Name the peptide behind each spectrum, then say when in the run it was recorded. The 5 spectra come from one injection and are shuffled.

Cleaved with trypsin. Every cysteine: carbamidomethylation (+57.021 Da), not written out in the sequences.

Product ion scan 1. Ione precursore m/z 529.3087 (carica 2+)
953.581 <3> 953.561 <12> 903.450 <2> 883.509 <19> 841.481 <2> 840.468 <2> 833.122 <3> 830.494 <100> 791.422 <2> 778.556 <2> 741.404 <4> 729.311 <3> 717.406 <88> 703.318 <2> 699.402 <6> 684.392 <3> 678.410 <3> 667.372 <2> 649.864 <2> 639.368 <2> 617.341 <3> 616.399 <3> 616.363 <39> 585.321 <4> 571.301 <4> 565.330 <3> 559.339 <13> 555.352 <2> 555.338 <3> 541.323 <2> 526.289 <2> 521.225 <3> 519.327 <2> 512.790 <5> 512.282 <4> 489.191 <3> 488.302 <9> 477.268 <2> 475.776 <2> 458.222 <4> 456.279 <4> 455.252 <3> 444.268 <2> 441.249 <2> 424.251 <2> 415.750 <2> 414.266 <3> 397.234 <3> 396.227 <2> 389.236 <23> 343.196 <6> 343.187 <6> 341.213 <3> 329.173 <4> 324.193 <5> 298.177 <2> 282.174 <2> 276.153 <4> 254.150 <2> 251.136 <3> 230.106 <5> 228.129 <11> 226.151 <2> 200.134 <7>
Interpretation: NIITGAVLEK
ID confidence: 99%
Peak identities: y2 at 276.153, y3 at 389.236, y4 at 488.302, y5 at 559.339, y6 at 616.363, y7 at 717.406, y8 at 830.494, y8++ at 415.750, b2 at 228.129, b3 at 341.213, y5-H2O at 541.323, y7-H2O at 699.402, b3-NH3 at 324.193, b4-H2O at 424.251, a2 at 200.134, ITGA internal at 343.196
Retention time: 35.9 min

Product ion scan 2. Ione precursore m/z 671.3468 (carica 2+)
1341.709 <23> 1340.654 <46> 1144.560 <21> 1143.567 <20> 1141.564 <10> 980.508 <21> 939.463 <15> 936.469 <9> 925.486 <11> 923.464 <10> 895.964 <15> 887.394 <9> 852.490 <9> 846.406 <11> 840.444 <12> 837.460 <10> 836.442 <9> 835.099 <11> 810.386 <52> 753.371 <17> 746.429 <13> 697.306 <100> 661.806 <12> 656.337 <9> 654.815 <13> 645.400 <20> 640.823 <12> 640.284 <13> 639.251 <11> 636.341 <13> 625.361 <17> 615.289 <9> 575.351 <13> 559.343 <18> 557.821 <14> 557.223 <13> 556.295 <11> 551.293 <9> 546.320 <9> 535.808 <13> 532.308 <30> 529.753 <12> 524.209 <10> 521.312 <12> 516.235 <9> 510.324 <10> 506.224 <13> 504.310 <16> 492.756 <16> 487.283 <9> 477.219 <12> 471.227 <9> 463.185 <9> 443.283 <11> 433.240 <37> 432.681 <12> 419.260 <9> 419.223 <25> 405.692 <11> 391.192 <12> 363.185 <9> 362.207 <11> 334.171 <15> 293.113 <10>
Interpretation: VVYGLIGYGGMGR
ID confidence: 99%
Peak identities: y3 at 363.185, y5 at 477.219, y6 at 640.284, y7 at 697.306, y8 at 810.386, y8++ at 405.692, y9 at 923.464, y10 at 980.508, y11 at 1143.567, b3 at 362.207, b4 at 419.223, b5 at 532.308, b6 at 645.400, VYGL internal at 433.240
Retention time: 52.5 min

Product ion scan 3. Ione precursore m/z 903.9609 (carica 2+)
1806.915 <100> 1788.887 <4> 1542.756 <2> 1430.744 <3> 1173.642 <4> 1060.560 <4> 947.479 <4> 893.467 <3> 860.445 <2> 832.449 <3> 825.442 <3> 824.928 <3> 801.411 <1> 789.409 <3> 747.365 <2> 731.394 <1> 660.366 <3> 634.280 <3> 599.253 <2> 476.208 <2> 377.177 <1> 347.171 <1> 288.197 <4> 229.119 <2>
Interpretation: SAAFQEIIDTAEKDLR
ID confidence: 99%
Peak identities: y5 at 660.366, y7 at 832.449, y8 at 947.479, y9 at 1060.560, y10 at 1173.642, y12 at 1430.744, y13++ at 789.409, y14++ at 824.928, b4 at 377.177, b6 at 634.280, b7 at 747.365, b8 at 860.445, parent at 1806.915, AFQ internal at 347.171
Retention time: 74.7 min

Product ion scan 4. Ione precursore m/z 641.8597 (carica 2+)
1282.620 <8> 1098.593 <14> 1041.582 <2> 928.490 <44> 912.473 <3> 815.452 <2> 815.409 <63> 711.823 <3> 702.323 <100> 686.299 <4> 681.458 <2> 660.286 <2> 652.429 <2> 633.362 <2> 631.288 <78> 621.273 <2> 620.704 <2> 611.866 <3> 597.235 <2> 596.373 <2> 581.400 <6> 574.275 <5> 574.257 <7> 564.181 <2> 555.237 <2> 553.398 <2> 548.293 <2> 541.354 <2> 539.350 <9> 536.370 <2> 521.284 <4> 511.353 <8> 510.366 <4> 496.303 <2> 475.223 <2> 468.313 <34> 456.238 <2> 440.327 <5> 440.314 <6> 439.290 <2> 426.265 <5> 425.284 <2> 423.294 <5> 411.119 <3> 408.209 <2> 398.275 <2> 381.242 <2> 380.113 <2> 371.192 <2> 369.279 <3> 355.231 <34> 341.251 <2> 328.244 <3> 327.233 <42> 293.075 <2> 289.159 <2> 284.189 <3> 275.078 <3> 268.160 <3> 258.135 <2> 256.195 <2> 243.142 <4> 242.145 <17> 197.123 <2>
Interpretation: AIGIILAGGNNNR
ID confidence: 99%
Peak identities: y2 at 289.159, y5 at 574.275, y6 at 631.288, y7 at 702.323, y8 at 815.409, y8++ at 408.209, y9 at 928.490, y10 at 1041.582, y10++ at 521.284, y11 at 1098.593, b3 at 242.145, b4 at 355.231, b5 at 468.313, b6 at 581.400, b7 at 652.429, y9-NH3++ at 456.238, parent-NH3++ at 633.362
Retention time: 36.5 min

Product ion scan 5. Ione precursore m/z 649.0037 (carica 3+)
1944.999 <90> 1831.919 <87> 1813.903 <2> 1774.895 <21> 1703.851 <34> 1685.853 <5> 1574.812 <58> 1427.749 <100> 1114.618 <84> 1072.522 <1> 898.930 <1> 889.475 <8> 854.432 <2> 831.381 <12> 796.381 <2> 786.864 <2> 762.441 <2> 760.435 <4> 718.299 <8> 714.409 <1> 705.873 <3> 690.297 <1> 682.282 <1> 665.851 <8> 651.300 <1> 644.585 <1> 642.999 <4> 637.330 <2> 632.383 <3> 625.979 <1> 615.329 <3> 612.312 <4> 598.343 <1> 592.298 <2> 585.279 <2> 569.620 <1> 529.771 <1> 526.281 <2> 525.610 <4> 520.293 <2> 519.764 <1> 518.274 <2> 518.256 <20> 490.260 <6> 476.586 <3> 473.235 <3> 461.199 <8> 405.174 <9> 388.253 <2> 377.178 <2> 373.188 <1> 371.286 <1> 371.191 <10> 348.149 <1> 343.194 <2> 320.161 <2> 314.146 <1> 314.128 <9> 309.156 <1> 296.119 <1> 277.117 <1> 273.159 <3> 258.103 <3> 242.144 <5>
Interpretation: IGAEFPTDPKEQLMGAIK
ID confidence: 99%
Peak identities: y4 at 388.253, y6 at 632.383, y7 at 760.435, y8 at 889.475, y10 at 1114.618, y11++ at 615.329, y12++ at 665.851, y13 at 1427.749, y14 at 1574.812, y15 at 1703.851, y16 at 1774.895, y17 at 1831.919, b4 at 371.191, b5 at 518.256, b8 at 831.381, y13-NH3++ at 705.873, y15-H2O at 1685.853, y17-H2O at 1813.903, b10-H2O++ at 519.764, a4 at 343.194, a5 at 490.260, parent-H2O+++ at 642.999, parent at 1944.999, EF internal at 277.117, QLM internal at 373.188, GAEF internal at 405.174, FPTD internal at 461.199
Retention time: 56.3 min